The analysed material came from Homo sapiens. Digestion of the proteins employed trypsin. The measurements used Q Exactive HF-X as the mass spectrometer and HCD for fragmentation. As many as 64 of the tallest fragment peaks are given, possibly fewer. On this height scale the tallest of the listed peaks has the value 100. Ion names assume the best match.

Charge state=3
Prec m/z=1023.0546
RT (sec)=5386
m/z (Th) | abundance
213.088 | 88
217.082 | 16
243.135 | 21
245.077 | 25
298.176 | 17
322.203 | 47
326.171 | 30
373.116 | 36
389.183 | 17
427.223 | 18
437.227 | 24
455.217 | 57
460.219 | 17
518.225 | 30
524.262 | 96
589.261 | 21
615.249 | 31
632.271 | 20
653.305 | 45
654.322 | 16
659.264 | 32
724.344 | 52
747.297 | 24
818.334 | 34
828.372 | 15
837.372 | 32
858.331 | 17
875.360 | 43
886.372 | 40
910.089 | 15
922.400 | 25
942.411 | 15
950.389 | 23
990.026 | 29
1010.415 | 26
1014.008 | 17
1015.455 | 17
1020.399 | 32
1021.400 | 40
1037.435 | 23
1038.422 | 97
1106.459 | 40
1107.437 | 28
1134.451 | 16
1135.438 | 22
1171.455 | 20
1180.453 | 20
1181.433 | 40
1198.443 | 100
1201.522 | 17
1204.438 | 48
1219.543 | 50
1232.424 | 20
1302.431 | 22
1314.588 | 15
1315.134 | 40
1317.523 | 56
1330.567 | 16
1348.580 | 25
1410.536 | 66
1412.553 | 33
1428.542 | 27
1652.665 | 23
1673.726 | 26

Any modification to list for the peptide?
Yes, the peptide carries carbamidomethylation on C10, phosphorylation on S16, phosphorylation on S18 and a SILAC label on K26.

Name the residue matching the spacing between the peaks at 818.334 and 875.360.
The difference is 57.026, which corresponds to glycine (G), residue mass 57.021.

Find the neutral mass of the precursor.
3066.142 Da = 3 × (m/z − 1.00728).

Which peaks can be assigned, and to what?
213.088: int(PD)
217.082: int(ES)
243.135: int(LE)
322.203: y3
326.171: int(PDL)
373.116: int(C(cam)PD)
389.183: int(PYQ)
437.227: y4
455.217: int(PDLE)
460.219: b4
518.225: int(PYQE)
524.262: y5
589.261: b5
632.271: int(PYQEN)
653.305: y6
659.264: y12-H3PO4(2+)
724.344: y7
747.297: int(PYQEND)
818.334: b7
858.331: b8-NH3
875.360: b8
886.372: y16-H3PO4(2+)
922.400: y9-H3PO4
1020.399: y9
1021.400: b9-NH3
1037.435: y10-H3PO4
1038.422: b9
1180.453: b10-H2O
1181.433: b10-NH3
1198.443: b10
1204.438: y11-H3PO4
1302.431: y11
1317.523: y12-H3PO4
1410.536: b12
1652.665: b14

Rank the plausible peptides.
#1 APYQENDGYC(cam)PDLELS(ph)DS(ph)EAESDGNK(+4) (prob. 99%)